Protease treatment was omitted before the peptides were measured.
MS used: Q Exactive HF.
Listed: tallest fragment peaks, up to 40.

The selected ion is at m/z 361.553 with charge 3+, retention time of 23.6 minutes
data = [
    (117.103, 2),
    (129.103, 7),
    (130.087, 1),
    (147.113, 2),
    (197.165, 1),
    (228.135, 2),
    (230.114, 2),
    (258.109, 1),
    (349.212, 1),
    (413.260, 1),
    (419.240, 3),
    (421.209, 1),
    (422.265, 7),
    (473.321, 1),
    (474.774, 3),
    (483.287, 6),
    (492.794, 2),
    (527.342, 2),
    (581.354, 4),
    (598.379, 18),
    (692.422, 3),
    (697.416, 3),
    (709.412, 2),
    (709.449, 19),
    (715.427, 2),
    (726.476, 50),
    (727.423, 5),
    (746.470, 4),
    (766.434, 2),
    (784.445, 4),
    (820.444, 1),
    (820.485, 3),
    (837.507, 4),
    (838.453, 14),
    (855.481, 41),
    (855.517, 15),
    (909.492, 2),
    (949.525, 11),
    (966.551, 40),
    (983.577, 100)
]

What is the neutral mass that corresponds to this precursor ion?
From (m/z − 1.00728) × 3 we get 1081.637 Da.

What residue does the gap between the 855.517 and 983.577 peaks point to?
The residue matching the gap of 128.060 is glutamine (Q), residue mass 128.059.

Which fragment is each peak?
y1 +K 147.113
y4 +VRA 473.321
y6 +PR 726.476
y7 +E 855.517
y8 +Q 983.577
b2 +VQ 228.135
y1-H2O 129.103
y1-NH3 130.087
y6-NH3 709.449
y7-H2O 837.507
y8-NH3 966.551
y8-H2O^2 483.287
int. QE-CO 230.114
int. QE 258.109

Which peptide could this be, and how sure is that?
VQEPRVRAK (99%)

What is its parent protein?
Plexin-A3 (PLXNA3, P51805), residues 1051 to 1059.

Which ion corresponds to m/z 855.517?
m/z 855.517, ion y7, the last 7 residues (EPRVRAK), charge 1+.

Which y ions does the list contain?
y1, y4, y6, y7 and y8.

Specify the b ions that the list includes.
b2.